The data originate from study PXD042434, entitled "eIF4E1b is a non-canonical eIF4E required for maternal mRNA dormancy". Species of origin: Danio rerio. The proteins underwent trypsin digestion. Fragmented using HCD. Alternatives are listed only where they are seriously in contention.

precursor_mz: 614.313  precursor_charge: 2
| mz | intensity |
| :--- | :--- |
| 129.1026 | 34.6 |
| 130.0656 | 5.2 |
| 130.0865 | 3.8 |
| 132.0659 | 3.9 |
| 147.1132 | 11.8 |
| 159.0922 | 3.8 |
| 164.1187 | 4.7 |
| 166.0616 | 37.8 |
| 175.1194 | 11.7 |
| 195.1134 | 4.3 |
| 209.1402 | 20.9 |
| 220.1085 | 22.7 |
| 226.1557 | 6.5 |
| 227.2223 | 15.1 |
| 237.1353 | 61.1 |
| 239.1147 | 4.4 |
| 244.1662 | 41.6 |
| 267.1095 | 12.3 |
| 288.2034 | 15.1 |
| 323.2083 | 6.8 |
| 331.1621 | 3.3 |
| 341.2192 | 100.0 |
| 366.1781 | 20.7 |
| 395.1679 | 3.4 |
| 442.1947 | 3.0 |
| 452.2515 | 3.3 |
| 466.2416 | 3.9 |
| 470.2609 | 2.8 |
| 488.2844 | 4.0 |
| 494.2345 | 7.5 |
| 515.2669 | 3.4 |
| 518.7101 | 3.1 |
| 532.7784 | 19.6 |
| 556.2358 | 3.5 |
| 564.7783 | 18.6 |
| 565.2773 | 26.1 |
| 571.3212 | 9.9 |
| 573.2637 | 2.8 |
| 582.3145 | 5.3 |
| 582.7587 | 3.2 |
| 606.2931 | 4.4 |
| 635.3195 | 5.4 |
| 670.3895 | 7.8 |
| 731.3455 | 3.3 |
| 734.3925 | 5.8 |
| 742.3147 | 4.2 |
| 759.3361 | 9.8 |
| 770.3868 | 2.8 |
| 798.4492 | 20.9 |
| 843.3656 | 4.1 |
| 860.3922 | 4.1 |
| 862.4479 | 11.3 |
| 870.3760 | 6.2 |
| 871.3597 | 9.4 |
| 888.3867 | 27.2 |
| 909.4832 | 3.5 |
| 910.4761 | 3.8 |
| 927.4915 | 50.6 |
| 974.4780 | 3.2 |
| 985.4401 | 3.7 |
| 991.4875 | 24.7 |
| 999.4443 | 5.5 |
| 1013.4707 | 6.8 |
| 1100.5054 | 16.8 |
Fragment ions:
m/z 175.12: y(1) +R
m/z 288.20: y(2) +I
m/z 488.28: y(4) +AE
m/z 635.32: y(5) +M[Oxidation]
m/z 734.39: y(6) +V
m/z 862.45: y(7) +Q
m/z 991.49: y(8) +E
m/z 564.78: y(9)^2+ +H
m/z 237.14: b(2) +VH
m/z 366.18: b(3) +E
m/z 494.23: b(4) +Q
m/z 571.32: y(5)-CH4SO
m/z 670.39: y(6)-CH4SO
m/z 798.45: y(7)-CH4SO
m/z 927.49: y(8)-CH4SO
m/z 532.78: y(9)-CH4SO^2+
m/z 209.14: a(2)
m/z 466.24: a(4)
m/z 582.31: prec-CH4SO^2+
m/z 395.17: int(HEQ)
m/z 565.28: y(9)^2+ M+1
Proposed peptide: VHEQVM[Oxidation]AEIR
Assignment confidence: 0.99
Could also be: n/a
Modifications: oxidation on M6
Chemical formula: C51H86N16O17S
Intensity explained: 43%
Bond coverage: 8 of 9
Protein match: Myosin-9 isoform X1 (myh9b, A0AC58J082)
Position in protein: 1185-1194
Observed mass: 1226.611 Da
Residues whose order the peaks leave open: A7-E8